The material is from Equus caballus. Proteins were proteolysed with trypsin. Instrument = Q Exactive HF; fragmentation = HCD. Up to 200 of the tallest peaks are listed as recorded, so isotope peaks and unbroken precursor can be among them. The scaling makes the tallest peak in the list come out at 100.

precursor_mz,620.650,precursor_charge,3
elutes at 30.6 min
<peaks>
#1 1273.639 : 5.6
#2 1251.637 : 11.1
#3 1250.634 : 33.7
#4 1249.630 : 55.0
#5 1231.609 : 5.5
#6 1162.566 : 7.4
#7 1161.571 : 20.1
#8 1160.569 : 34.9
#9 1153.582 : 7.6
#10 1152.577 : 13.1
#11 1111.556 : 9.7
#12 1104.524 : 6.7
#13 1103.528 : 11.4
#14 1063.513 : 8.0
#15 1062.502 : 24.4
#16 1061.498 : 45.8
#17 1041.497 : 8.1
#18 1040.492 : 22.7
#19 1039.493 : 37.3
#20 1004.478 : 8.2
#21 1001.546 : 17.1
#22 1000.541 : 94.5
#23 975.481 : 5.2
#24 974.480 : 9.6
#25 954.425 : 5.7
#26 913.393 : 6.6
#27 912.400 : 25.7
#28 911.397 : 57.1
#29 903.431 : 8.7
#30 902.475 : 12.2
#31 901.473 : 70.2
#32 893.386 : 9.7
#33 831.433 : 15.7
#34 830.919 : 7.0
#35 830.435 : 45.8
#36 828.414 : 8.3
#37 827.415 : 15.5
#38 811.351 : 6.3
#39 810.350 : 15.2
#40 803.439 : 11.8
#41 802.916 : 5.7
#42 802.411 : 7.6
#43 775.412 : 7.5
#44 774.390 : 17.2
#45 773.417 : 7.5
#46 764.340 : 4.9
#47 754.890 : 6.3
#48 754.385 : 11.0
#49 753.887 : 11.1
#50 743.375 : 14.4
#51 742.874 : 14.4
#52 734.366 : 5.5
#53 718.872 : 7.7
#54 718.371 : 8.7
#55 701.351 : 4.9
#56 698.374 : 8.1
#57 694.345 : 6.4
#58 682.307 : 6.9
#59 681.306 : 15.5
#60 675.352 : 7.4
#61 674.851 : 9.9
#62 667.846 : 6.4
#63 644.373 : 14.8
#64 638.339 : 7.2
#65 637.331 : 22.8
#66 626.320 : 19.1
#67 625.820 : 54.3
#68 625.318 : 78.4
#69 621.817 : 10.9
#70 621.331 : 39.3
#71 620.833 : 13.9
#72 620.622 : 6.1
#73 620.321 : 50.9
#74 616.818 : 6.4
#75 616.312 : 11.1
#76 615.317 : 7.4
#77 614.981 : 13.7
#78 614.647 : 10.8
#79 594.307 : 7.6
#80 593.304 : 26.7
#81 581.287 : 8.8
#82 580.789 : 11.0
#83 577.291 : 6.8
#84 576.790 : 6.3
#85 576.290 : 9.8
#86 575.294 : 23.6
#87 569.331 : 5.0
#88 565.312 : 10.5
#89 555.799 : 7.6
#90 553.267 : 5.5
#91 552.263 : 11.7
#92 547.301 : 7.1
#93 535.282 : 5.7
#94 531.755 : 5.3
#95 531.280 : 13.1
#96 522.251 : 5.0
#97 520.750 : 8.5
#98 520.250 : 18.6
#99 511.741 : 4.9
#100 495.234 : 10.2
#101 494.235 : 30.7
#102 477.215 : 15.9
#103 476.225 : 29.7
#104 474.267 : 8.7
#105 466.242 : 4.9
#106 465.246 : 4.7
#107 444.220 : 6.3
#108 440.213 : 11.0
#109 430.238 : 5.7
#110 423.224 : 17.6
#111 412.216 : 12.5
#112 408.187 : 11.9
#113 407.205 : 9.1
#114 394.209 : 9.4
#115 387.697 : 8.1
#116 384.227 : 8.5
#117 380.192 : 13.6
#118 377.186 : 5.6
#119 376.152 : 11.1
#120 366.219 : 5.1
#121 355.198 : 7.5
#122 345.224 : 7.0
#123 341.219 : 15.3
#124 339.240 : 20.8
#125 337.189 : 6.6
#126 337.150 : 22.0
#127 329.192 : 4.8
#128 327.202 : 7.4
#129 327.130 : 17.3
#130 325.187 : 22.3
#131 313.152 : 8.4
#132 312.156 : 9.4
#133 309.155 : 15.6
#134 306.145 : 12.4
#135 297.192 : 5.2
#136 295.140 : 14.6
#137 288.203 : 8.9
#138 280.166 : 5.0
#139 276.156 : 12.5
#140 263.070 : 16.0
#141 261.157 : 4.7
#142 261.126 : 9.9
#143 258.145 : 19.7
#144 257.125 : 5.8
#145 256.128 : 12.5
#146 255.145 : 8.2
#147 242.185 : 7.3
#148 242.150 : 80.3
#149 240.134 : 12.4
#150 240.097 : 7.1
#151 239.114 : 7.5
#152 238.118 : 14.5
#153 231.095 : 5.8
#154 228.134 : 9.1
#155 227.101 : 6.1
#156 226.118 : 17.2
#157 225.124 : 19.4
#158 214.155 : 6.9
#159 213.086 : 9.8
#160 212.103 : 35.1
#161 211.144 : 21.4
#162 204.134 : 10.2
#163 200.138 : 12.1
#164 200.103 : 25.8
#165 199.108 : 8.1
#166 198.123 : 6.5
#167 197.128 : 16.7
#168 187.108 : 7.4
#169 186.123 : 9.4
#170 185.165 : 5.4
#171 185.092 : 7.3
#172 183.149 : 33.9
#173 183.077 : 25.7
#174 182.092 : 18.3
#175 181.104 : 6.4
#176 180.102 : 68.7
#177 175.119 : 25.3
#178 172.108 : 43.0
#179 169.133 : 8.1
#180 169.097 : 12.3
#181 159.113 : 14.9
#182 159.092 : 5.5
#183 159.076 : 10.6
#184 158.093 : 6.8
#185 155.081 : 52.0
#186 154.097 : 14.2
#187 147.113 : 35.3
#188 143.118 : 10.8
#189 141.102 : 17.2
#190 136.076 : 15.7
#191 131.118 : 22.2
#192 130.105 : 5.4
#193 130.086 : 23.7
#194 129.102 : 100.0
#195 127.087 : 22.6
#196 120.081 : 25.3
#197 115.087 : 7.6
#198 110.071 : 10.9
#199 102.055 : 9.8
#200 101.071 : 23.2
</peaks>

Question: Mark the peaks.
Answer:
mz,ion
101.071,a1
102.055,imm E
120.081,imm F
129.102,y1-18
130.086,y1-17
130.105,y1-18 M+1
147.113,y1
172.108,a2
182.092,b2-18
183.077,b2-17
200.103,b2
226.118,int. AGP
238.118,int. PAS-18
239.114,b3-18
240.097,b3-17
256.128,int. PAS
257.125,b3
258.145,y2-18
276.156,y2
313.152,int. GPAS
337.150,b4-17
339.240,int. PLK
355.198,int. PASV
407.205,b5-18
408.187,b5-17
423.224,y3
494.235,b6-18
495.234,b6-18 M+1
511.741,y8-17^2
520.250,y8^2
520.750,y8^2 M+1
552.263,y4
553.267,y4 M+1
569.331,int. PLKTE
593.304,b7-18
594.307,b7-18 M+1
614.647,precursor-18^3
614.981,precursor-17^3
615.317,precursor-17^3 M+1
616.312,y10-18^2
616.818,y10-18^2 M+1
625.318,y10^2
625.820,y10^2 M+1
626.320,y10^2 M+2
674.851,y11^2
675.352,y11^2 M+1
681.306,y5
682.307,y5 M+1
698.374,int. PLKTEE
718.371,y12^2
718.872,y12^2 M+1
753.887,y13^2
754.385,y13^2 M+1
754.890,y13^2 M+2
802.411,y14^2
802.916,y14^2 M+1
803.439,b9-18
810.350,y6
811.351,y6 M+1
830.919,y15^2
893.386,y7-18
911.397,y7
912.400,y7 M+1
1039.493,y8
1040.492,y8 M+1
1041.497,y8 M+2
1152.577,y9
1153.582,y9 M+1
1231.609,y10-18
1249.630,y10
1250.634,y10 M+1
1251.637,y10 M+2

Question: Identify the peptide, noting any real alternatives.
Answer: QAGPASVPLKTEEEFEK
How sure: high, 99%
Alternatives: n/a
Further peaks fit a co-eluting peptide: IM[Oxidation]DPNIVGTEHYEVAR, 3+, precursor 620.64. Ions: y1 175.119, b2 261.126, y3 345.224, b3 376.152, y4 474.267, y5 637.331, y6 774.390, y7 903.431, y8 1004.478, y9 1061.498, y10 1160.569